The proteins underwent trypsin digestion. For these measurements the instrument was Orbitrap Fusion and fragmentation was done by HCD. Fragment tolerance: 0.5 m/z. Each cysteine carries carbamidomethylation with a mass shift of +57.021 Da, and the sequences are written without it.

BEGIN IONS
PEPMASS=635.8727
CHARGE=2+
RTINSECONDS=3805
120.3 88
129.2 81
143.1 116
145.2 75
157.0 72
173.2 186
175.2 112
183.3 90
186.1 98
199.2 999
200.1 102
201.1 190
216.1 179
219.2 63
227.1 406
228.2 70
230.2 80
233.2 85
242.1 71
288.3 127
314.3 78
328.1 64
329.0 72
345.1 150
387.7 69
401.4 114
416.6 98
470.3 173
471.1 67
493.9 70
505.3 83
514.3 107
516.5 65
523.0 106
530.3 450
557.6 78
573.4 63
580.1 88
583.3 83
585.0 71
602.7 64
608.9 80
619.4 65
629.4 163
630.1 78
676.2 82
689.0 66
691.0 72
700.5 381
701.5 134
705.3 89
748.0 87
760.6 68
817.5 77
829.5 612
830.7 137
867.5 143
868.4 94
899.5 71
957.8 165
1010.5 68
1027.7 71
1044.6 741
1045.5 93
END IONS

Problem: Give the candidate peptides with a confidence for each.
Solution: LISQEAVEILR (0.99)

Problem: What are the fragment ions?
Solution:
199.2	a_2
1044.6	y_9
829.5	y_7
530.3	y_4
227.1	b_2
700.5	y_6
629.4	y_5
830.7	y_7 M+1
701.5	y_6 M+1
288.3	y_2
401.4	y_3
175.2	y_1
523.0	y_9^2
1045.5	y_9 M+1
314.3	b_3

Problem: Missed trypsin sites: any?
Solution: Missed sites: 0.